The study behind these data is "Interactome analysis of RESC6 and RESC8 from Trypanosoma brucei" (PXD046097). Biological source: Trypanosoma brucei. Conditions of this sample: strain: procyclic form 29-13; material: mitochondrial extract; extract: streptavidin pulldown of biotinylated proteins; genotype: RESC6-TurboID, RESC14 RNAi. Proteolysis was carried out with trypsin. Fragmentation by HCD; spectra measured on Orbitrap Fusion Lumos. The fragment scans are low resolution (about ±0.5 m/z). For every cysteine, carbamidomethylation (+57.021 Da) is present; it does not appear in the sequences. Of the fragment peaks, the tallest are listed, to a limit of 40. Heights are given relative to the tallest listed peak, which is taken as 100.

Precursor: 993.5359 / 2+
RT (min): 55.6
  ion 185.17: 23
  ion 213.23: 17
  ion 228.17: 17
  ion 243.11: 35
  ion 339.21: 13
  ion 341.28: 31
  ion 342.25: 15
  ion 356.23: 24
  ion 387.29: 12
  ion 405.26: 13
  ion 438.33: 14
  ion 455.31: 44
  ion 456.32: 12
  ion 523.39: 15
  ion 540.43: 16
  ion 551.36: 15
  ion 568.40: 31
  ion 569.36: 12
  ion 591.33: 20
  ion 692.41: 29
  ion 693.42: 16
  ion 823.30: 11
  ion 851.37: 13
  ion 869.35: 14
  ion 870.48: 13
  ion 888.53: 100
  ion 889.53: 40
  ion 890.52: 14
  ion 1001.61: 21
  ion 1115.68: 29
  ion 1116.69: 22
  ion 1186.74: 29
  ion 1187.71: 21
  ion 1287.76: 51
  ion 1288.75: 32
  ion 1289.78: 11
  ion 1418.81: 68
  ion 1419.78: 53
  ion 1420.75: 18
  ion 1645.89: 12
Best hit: LVQNIMTANLPVTSVEEK, confident
Modifications: none | Elemental formula: C86H148N22O29S | Precursor error: +3.5 ppm | Bond coverage: 12 of 17 | Source protein: NADH dehydrogenase (Tb10.6k15.0960, Q38A31) | Taxon: Trypanosoma brucei | Precursor neutral mass: 1985.057 Da
Peak labels: 185.17 = a2; 213.23 = b2; 341.28 = b3; 387.29 = y3-H2O; 405.26 = y3; 438.33 = b4-NH3; 455.31 = b4; 456.32 = b4+i; 540.43 = a5; 551.36 = b5-NH3; 568.40 = b5; 569.36 = b5+i; 591.33 = y5; 692.41 = y6; 693.42 = y6+i; 888.53 = y8; 889.53 = y8+i; 1001.61 = y9; 1115.68 = y10; 1116.69 = y10+i; 1186.74 = y11; 1187.71 = y11+i; 1287.76 = y12; 1288.75 = y12+i; 1418.81 = y13; 1419.78 = y13+i; 1645.89 = y15